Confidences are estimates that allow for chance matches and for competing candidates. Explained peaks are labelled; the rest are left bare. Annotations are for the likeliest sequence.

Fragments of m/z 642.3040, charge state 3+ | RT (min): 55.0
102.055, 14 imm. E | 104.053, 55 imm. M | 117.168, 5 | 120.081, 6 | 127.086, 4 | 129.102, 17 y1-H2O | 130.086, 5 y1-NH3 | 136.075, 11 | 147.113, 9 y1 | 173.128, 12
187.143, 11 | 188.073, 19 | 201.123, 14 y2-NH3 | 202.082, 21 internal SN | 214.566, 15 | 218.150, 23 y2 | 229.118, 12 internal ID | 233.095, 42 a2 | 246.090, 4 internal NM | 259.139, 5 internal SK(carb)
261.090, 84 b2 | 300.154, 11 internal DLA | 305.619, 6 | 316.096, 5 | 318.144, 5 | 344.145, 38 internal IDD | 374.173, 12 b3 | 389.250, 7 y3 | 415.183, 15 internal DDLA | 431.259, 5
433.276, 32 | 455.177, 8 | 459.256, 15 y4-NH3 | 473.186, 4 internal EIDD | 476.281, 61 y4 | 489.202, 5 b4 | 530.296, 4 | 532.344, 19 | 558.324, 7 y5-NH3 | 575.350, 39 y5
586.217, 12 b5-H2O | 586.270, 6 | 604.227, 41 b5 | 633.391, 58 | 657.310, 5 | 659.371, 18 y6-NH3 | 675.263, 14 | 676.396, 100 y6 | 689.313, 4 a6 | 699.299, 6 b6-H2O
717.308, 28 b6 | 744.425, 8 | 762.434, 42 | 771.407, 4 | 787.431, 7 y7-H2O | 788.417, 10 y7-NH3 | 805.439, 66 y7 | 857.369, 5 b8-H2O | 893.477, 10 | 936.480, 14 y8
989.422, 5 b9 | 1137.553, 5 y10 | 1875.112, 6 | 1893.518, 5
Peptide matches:
* MEIDDLASNMETVSK(carb)AK (0.90)
Modifications: carbamylation on K15
Molecular formula: C78H133N21O31S2
Calculated mass: 1923.8918 Da
Precursor mass error: -0.8 ppm
Bonds covered: 14 of 16
Source protein: Myosin-4 (Myh4, Q5SX39)
Observed mass: 1923.890 Da

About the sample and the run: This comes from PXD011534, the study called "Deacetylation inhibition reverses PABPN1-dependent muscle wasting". The sample derives from Mus musculus. Conditions of this sample: genotype: PABPN1 knockdown (shRNA); extract: acetyl-lysine peptide enrichment. Enzyme: trypsin. The mass spectrometer used for acquisition was Q Exactive.